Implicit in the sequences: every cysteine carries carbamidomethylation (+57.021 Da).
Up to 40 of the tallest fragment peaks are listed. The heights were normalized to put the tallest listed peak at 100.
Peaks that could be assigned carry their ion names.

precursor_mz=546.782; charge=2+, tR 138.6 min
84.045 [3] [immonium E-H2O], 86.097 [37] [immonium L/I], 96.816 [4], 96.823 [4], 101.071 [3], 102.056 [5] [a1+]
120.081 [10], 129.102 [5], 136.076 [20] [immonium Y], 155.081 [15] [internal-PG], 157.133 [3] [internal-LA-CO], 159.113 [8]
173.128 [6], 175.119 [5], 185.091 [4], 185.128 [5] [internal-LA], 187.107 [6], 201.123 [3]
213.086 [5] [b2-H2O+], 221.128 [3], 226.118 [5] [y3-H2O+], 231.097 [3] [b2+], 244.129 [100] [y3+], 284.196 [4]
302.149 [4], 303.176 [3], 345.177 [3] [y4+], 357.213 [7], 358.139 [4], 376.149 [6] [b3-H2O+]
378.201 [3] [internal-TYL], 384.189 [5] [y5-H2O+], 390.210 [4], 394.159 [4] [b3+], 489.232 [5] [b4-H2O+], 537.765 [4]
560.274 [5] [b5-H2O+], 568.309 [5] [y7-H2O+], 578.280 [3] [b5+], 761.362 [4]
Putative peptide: ETYLALGTPGA
Confidence in the match: confident, 99%
Alternatives: none
PTMs: none
Monoisotopic mass: 1091.5499 Da
Intensity explained: 71%
Bonds covered: 5 of 10
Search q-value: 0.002
Observed mass: 1091.549 Da

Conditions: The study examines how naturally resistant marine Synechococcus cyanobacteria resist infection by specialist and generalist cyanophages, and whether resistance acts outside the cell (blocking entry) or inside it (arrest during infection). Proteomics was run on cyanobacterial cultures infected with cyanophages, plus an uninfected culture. Conditions of this sample: organism: Synechococcus; treatment: cyanophage infection. The enzyme used for digestion was trypsin. Fragmentation was carried out by HCD, with Q Exactive as the instrument.